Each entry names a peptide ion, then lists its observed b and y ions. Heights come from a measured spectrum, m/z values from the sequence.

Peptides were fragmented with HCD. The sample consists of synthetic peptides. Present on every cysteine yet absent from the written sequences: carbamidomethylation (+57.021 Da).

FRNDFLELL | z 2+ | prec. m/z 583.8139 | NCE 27
132.102 10 y1
245.186 31 y2
374.229 2 y3
397.203 3 b6^2
461.725 6 b7^2
518.267 2 b8^2
533.247 4 b4
680.315 10 b5
793.399 21 b6
922.442 100 b7
1035.526 17 b8

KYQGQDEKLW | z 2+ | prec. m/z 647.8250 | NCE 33
205.097 100 y1
292.166 28 b2
318.181 69 y2
420.224 34 b3
446.276 17 y3
477.246 7 b4
489.238 7 b8^2
545.780 76 b9^2
575.319 10 y4
605.304 14 b5
720.331 45 b6
849.374 65 b7
875.426 10 y7
977.469 52 b8
1003.484 3 y8
1090.553 10 b9
1166.548 10 y9

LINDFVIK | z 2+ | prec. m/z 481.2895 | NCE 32
147.113 17 y1
227.175 27 b2
260.197 36 y2
341.218 1 b3
359.265 17 y3
424.747 1 y7^2
456.245 2 b4
506.334 22 y4
621.361 11 y5
702.382 2 b6
735.404 100 y6
848.488 24 y7

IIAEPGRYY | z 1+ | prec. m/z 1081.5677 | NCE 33
227.175 6 b2
298.213 9 b3
345.145 4 y2
501.246 3 y3
655.320 100 y5
737.430 20 b7
784.362 3 y6
855.400 5 y7
900.494 5 b8